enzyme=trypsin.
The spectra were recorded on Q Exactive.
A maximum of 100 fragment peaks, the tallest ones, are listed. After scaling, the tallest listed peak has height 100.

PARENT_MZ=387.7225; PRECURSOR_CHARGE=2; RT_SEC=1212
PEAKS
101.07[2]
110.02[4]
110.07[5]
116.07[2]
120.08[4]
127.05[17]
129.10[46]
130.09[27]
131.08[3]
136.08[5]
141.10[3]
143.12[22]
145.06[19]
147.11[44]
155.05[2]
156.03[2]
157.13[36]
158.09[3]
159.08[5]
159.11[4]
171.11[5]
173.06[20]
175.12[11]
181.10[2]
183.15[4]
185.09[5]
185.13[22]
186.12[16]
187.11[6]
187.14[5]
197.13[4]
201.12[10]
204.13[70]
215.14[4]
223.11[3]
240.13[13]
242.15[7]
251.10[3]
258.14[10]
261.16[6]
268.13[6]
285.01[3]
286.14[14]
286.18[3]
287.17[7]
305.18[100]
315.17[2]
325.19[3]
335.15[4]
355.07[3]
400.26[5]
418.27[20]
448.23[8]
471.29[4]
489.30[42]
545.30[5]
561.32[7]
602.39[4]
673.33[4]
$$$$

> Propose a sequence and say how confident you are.
DGLAITGK
Probability: 0.99

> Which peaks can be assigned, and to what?
129.10 -> y1-H2O; 130.09 -> y1-NH3; 131.08 -> internal TG-CO; 143.12 -> internal GL-CO; 145.06 -> a2; 147.11 -> y1; 155.05 -> b2-H2O; 157.13 -> internal LA-CO; 159.08 -> internal TG; 171.11 -> internal GL; 173.06 -> b2; 185.13 -> internal LA; 186.12 -> y2-H2O; 187.11 -> y2-NH3; 187.14 -> internal IT-CO; 197.13 -> internal IT-H2O; 201.12 -> y4-NH3++; 204.13 -> y2; 215.14 -> internal IT; 242.15 -> internal GLA; 258.14 -> a3; 268.13 -> b3-H2O; 286.14 -> b3; 286.18 -> internal AIT; 287.17 -> y3-H2O; 305.18 -> y3; 400.26 -> y4-H2O; 418.27 -> y4; 471.29 -> y5-H2O; 489.30 -> y5; 602.39 -> y6

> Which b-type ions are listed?
b2 and b3.

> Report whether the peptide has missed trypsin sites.
Zero.

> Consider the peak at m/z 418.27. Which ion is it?
The peak at m/z 418.27 comes from y4, that is, the last 4 residues (ITGK), charge 1+.